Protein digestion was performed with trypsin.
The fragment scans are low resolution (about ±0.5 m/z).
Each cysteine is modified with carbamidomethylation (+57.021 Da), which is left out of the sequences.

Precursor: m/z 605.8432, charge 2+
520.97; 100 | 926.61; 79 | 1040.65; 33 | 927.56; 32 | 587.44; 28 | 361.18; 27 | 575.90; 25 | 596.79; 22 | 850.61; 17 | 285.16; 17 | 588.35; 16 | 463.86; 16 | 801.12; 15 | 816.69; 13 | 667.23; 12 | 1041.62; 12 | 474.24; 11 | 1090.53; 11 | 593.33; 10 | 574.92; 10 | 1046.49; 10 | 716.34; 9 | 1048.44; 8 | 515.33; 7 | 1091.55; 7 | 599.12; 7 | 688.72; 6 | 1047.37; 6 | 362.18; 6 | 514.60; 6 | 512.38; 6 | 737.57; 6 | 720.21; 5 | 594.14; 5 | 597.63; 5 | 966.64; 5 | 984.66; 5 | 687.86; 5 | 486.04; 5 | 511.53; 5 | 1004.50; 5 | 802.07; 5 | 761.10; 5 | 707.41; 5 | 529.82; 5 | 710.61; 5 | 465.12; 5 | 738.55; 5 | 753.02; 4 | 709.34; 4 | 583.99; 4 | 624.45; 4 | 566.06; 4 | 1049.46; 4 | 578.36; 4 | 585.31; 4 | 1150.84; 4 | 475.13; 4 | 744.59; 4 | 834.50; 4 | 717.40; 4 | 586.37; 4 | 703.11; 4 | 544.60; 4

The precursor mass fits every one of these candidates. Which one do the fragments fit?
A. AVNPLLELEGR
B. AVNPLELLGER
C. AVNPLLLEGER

(B)

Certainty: very strong
Ion assignments: y9 2+ = 520.97 | y8 = 926.61 | y9 = 1040.65 | y8 isotope = 927.56 | y5 = 587.44 | y3 = 361.18 | prec-H2O 2+ = 596.79 | b8 = 850.61 | b3 = 285.16 | y8 2+ = 463.86 | y9 isotope = 1041.62 | y4 = 474.24 | y6 = 716.34 | y3 isotope = 362.18 | b7 = 737.57 | b6 = 624.45 | y4 isotope = 475.13 | y6 isotope = 717.40